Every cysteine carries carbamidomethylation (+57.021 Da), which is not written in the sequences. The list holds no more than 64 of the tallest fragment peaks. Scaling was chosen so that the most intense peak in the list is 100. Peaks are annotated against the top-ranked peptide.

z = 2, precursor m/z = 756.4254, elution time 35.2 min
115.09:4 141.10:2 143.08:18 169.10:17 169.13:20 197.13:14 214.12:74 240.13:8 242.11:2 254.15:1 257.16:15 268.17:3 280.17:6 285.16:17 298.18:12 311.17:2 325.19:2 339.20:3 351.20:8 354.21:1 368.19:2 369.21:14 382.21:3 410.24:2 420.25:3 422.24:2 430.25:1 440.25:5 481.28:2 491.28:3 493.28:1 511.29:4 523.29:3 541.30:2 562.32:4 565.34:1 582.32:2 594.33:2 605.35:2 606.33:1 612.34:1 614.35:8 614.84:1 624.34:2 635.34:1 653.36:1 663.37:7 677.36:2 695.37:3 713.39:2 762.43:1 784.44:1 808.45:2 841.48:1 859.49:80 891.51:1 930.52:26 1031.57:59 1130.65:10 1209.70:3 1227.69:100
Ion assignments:
a2 115.09
int AP-28 141.10
b2 143.08
int AP 169.10
int PV-28 169.13
int PV 197.13
b3 214.12
int AAP 240.13
a4 257.16
int APV 268.17
int PVT-18 280.17
b4 285.16
int PVT 298.18
int AAAP 311.17
int AAPV 339.20
a5 354.21
int APVT 369.21
b5 382.21
y4 420.25
y9(2+) 430.25
int PVTAA 440.25
b6 481.28
y5 491.28
y6 562.32
int PVTAPV 565.34
b7 582.32
y13-18(2+) 605.35
y13(2+) 614.35
b8 653.36
y7 663.37
y8 762.43
y9-18 841.48
y9 859.49
y10 930.52
y11 1031.57
y12 1130.65
y13-18 1209.70
y13 1227.69
First choice: AAAAPVTAPVTAATTAK
Match confidence: firm, 99%
Elemental formula: C66H114N18O22; Monoisotopic mass: 1510.8355 Da; Bond coverage: 12 of 16; From protein: VanZ-like domain-containing protein (SMACR_08744, A0A8S8ZW91); Protein positions: 177-193; Protein's organism: Sordaria macrospora; Observed mass: 1510.836 Da; Residues the ladder does not order: T14-K17

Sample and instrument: Species of origin: Sordaria macrospora. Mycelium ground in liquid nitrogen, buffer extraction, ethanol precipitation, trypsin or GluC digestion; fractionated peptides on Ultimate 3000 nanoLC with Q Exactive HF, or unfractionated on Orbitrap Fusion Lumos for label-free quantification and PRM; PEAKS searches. Enzyme: trypsin.